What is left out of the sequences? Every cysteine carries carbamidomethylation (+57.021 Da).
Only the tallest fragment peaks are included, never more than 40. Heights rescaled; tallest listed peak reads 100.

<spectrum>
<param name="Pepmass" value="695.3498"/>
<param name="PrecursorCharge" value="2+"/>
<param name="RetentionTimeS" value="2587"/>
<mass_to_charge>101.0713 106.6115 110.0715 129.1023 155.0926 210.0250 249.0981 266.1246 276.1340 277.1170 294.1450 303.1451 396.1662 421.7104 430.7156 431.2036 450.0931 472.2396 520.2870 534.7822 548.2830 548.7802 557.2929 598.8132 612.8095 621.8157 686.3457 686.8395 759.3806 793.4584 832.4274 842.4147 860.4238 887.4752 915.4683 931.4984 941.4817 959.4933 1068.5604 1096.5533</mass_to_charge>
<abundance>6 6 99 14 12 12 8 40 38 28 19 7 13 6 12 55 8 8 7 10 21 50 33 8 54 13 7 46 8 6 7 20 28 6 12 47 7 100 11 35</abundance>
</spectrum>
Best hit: YREVPNTVHQF [confident, 99%]
Modifications: none; Precursor mass error: +1.0 ppm; Intensity explained: 82%; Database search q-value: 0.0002; Protein match: NADH dehydrogenase [ubiquinone] 1 alpha subcomplex subunit 6 (NDUFA6, P56556); Species: Homo sapiens
Fragment annotation:
imm. Q	101.07
imm. H	110.07
internal-HQ	266.12
y2-H2O+	276.13
y2-NH3+	277.12
y2+	294.15
b2-NH3+	303.15
y7++	421.71
b7++	430.72
y3+	431.20
a4+	520.29
b4+	548.28
b9++	548.78
b10++	612.81
parent-H2O++	686.35
parent-NH3++	686.84
b6+	759.38
a7+	832.43
y7+	842.41
b7+	860.42
a8+	931.50
y8+	941.48
b8+	959.49
a9+	1068.56
b9+	1096.55

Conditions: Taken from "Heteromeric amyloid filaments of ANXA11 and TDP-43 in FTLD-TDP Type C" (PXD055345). The sample under study is from Homo sapiens. Sample conditions: material: prefrontal cortex, sarkosyl-insoluble filament extract; clinical group: FTLD-TDP type C; extract: sarkosyl-insoluble, chymotrypsin digest; fraction: 3. Enzyme used for proteolysis: chymotrypsin. Instrument: Q Exactive Plus, HCD.